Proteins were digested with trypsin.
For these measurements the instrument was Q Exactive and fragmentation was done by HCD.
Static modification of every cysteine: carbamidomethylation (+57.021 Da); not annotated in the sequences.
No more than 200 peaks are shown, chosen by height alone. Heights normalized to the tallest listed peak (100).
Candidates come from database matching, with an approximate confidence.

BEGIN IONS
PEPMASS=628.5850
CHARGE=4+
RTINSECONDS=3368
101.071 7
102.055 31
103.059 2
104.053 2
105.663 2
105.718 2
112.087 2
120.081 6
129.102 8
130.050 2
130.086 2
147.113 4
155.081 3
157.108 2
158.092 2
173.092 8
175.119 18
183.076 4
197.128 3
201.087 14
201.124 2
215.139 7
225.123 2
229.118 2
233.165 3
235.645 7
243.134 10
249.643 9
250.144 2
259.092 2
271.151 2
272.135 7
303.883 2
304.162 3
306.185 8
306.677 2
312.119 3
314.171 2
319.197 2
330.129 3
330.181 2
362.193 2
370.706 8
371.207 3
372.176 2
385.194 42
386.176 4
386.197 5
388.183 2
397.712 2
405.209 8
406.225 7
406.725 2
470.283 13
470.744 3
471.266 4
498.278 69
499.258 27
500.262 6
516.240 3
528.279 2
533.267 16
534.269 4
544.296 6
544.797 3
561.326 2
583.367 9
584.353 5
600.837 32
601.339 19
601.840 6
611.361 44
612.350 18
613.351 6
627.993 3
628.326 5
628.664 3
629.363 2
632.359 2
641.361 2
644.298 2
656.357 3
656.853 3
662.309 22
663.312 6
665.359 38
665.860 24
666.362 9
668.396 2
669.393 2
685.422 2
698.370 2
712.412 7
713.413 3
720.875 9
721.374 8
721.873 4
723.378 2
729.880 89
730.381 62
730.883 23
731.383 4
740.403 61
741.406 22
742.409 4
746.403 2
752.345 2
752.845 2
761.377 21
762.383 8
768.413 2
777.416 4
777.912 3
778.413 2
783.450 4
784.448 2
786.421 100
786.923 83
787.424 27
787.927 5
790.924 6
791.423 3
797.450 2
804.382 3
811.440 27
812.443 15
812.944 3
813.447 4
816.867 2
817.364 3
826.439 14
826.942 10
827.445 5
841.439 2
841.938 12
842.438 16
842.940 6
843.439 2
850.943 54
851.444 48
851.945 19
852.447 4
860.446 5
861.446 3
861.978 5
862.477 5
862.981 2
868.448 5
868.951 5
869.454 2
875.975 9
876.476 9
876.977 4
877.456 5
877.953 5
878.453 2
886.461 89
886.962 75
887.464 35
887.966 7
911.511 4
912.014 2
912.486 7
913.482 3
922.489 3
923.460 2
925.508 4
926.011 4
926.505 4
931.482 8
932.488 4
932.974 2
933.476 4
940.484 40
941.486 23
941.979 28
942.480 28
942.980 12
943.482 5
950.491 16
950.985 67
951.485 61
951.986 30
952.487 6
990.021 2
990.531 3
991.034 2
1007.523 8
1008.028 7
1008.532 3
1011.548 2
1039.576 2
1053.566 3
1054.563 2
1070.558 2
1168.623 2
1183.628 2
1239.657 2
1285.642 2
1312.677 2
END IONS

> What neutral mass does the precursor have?
(m/z − 1.00728) × 4 = 2510.311 Da.

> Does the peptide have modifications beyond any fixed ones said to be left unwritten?
Yes, record deamidation on Q6.

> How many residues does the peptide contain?
It contains 21 residues.

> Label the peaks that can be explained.
101.07 (immonium Q); 102.06 (immonium E); 103.06 (immonium E isotope); 112.09 (immonium R-NH3); 157.11 (y1-H2O); 158.09 (y1-NH3); 173.09 (int(Q(+0.98)A-CO)); 175.12 (y1); 201.09 (int(Q(+0.98)A)); 201.12 (int(VE-CO)); 215.14 (int(LQ(+0.98)-CO)); 229.12 (int(VE)); 243.13 (int(LQ(+0.98))); 249.64 (b4++); 250.14 (b4++ isotope); 259.09 (int(EE)); 271.15 (b2); 304.16 (y2); 306.19 (b5++); 312.12 (int(Q(+0.98)AE-H2O)); 314.17 (int(LQ(+0.98)A)); 330.13 (int(Q(+0.98)AE)); 362.19 (b6-NH3++); 370.71 (b6++); 371.21 (b6++ isotope); 372.18 (int(ELE)); 385.19 (b3); 386.20 (b3 isotope); 388.18 (y3-NH3); 397.71 (b7-NH3++); 405.21 (y3); 406.23 (b7++); 406.73 (b7++ isotope); 470.28 (a4); 470.74 (b8++); 498.28 (b4); 516.24 (y4-NH3); 528.28 (int(EELR)); 533.27 (y4); 534.27 (y4 isotope); 544.30 (y9++); 544.80 (y9++ isotope); 583.37 (a5); 600.84 (y10++); 601.34 (y10++ isotope); 601.84 (y10++ 2nd isotope); 611.36 (b5); 644.30 (y5-H2O); 656.36 (y11-H2O++); 662.31 (y5); 663.31 (y5 isotope); 665.36 (y11++); 665.86 (y11++ isotope); 666.36 (y11++ 2nd isotope); 712.41 (a6); 713.41 (a6 isotope); 720.88 (y12-H2O++); 721.37 (y12-H2O++ isotope); 721.87 (y12-H2O++ 2nd isotope); 723.38 (b6-NH3); 729.88 (y12++); 730.38 (y12++ isotope); 730.88 (y12++ 2nd isotope); 731.38 (y12++ 3rd isotope); 740.40 (b6); 741.41 (b6 isotope); 742.41 (b6 2nd isotope); 761.38 (y6); 762.38 (y6 isotope); 777.42 (y13-H2O++); 777.91 (y13-H2O++ isotope); 778.41 (y13-H2O++ 2nd isotope); 783.45 (a7); 784.45 (a7 isotope); 786.42 (y13++); 786.92 (y13++ isotope); 787.42 (y13++ 2nd isotope); 787.93 (y13++ 3rd isotope); 790.92 (b13++); 791.42 (b13++ isotope); 811.44 (b7); 812.44 (b7 isotope); 813.45 (b7 2nd isotope); 826.44 (b14++); 826.94 (b14++ isotope); 827.45 (b14++ 2nd isotope); 841.94 (y14-H2O++); 842.44 (y7-H2O); 843.44 (y7-H2O isotope); 850.94 (y14++); 851.44 (y14++ isotope); 851.95 (y14++ 2nd isotope); 852.45 (y14++ 3rd isotope); 860.45 (y7); 861.45 (y7 isotope); 875.98 (b15++); 876.48 (b15++ isotope); 876.98 (b15++ 2nd isotope); 877.46 (y15-H2O++); 877.95 (y15-H2O++ isotope); 878.45 (y15-H2O++ 2nd isotope); 886.46 (y15++); 886.96 (y15++ isotope); 887.46 (y15++ 2nd isotope); 887.97 (y15++ 3rd isotope); 912.49 (a8); 913.48 (a8 isotope); 923.46 (b8-NH3); 925.51 (b16++); 926.01 (b16++ isotope); 926.51 (b16++ 2nd isotope); 931.48 (y8); 932.49 (y8 isotope); 940.48 (b8); 941.49 (b8 isotope); 950.99 (y16++); 951.49 (y16++ isotope); 951.99 (y16++ 2nd isotope); 952.49 (y16++ 3rd isotope); 990.02 (b17++); 990.53 (b17++ isotope); 991.03 (b17++ 2nd isotope); 1007.52 (y17++); 1008.03 (y17++ isotope); 1008.53 (y17++ 2nd isotope); 1053.57 (b9); 1054.56 (b9 isotope); 1070.56 (y9-NH3); 1312.68 (y11-NH3)

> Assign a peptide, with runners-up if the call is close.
{"RNNLLQ(+0.98)AELEELRAVVEQTER": "98%"}

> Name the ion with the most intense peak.
The signal at m/z 786.421 corresponds to y13++, namely the last 13 residues (LEELRAVVEQTER), charge 2+.

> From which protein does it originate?
Myosin-6 (MYH6, P13533), residues 1679 to 1699; the same sequence is also encoded elsewhere (other genes: 1).

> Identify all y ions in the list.
y1, y2, y3, y4, y5, y6, y7, y8, y9, y10, y11, y12, y13, y14, y15, y16 and y17.

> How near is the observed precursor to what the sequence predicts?
m/z (calc) = 628.5845; error = +0.8 ppm.